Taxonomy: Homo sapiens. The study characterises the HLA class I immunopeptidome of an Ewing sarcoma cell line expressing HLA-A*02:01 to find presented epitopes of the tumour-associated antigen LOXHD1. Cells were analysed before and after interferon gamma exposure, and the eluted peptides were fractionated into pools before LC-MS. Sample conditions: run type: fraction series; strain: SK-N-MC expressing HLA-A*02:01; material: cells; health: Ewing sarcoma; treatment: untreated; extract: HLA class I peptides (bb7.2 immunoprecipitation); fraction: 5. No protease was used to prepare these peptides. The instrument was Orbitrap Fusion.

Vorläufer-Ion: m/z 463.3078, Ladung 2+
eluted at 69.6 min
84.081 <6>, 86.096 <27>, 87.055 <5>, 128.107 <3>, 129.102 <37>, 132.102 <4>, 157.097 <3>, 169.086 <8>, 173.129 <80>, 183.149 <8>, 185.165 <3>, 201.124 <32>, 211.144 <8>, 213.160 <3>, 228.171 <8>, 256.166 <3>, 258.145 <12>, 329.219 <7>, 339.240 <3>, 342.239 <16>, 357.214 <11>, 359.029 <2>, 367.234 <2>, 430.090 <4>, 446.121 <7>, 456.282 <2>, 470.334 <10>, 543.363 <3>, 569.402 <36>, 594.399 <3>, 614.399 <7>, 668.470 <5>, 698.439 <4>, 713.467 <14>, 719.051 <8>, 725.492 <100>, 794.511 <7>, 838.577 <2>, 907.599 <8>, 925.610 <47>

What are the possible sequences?
- SLGVVKPLL 0.99

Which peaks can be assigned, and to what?
84.08 imm. K-17, 86.10 imm. L/I, 129.10 int(GV-28), 132.10 y1, 157.10 int(GV), 173.13 a2, 183.15 int(PL-28), 201.12 b2, 211.14 int(PL), 228.17 int(VK), 256.17 int(GVV), 258.15 b3, 329.22 a4, 339.24 int(KPL), 342.24 y3, 357.21 b4, 456.28 b5, 470.33 y4, 569.40 y5, 668.47 y6, 725.49 y7, 794.51 b8, 838.58 y8, 925.61 precursor